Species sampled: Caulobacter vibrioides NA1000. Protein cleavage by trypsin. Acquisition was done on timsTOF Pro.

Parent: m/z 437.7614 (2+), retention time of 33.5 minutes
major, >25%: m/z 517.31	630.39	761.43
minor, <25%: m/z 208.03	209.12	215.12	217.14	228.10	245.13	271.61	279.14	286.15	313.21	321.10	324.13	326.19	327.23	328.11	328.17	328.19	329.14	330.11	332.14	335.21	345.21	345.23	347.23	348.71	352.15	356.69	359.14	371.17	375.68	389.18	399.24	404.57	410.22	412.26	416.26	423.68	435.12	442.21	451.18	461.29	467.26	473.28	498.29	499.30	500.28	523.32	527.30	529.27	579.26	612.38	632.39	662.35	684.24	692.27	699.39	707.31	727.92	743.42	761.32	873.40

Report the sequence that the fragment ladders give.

With a charge of 2+, the precursor at m/z 437.7614 amounts to 873.508 Da as a neutral molecule.

y series | from C-terminus | start H2O + H+ (19.018):
y? 345.23: +326.21 = a gap, left open
y? 416.26: +71.03 = A
y? 517.31: +101.05 = T
y? 630.39: +113.08 = L/I
y? 761.43: +131.04 = M
MH+ exceeds the last y ion by 113.09, corresponding to L/I

What the steps support is LMLTA<326.21>; they leave the rest open. L is written for L/I.

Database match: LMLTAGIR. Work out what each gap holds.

The gap of 326.21 is GIR, calculated 326.207.
Peptide mass: 873.511 Da (calculated).

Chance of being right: 99%
Fragment ions: 630.39 y6, 517.31 y5, 761.43 y7, 612.38 y6-H2O, 416.26 y4, 217.14 a2, 399.24 y4-NH3, 328.19 y3-NH3, 500.28 y5-NH3, 743.42 y7-H2O, 345.23 y3, 245.13 b2, 499.30 y5-H2O